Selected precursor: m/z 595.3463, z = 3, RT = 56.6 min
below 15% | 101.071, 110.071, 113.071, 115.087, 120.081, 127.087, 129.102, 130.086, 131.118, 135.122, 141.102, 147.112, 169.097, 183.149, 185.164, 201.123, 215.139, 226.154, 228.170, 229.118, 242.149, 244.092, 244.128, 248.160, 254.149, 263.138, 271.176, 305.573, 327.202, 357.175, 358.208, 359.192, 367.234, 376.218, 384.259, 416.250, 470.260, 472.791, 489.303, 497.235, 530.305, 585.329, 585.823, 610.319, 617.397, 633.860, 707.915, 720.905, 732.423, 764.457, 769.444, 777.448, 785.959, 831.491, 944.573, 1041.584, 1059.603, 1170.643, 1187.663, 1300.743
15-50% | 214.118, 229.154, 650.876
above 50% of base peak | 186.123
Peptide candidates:
1) NVLR(+0.98)LQDLVDKLQTK (prob. 0.90)
Mods: citrullination on R4
Elemental formula: C78H138N22O25
Precursor mass error: -1.8 ppm
Explained intensity: 69%
Bonds covered: 13 of 14
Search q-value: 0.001
Protein's organism: Mus musculus
Residues whose order the peaks leave open: N1-V2
Annotated peaks:
y1: 147.11
y2: 248.16
y3: 376.22
y4: 489.30
y5: 617.40
y6: 732.42
y7: 831.49
y7^2+: 416.25
y8: 944.57
y8^2+: 472.79
y9: 1059.60
y9^2+: 530.31
y10: 1187.66
y11: 1300.74
y11^2+: 650.88
y13^2+: 785.96
b2: 214.12
b3: 327.20
y1-H2O: 129.10
y1-NH3: 130.09
y3-H2O: 358.21
y3-NH3: 359.19
y9-H2O: 1041.58
y10-NH3: 1170.64
y10-H2O^2+: 585.33
y10-NH3^2+: 585.82
y12-NH3^2+: 720.91
y13-NH3^2+: 777.45
a2: 186.12
DL-CO internal: 201.12
DL internal: 229.12
LQ internal: 242.15
QD internal: 244.09
DK internal: 244.13
LR(+0.98) internal: 271.18
LQD internal: 357.18
LR(+0.98)L internal: 384.26
LQDL internal: 470.26
imm Q: 101.07

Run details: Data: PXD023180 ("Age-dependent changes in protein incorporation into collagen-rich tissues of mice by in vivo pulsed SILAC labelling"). Sample source (organism): Mus musculus. Sample conditions: treatment: pulsed SILAC heavy lysine diet. The protease here was trypsin. Ion dissociation was performed by HCD.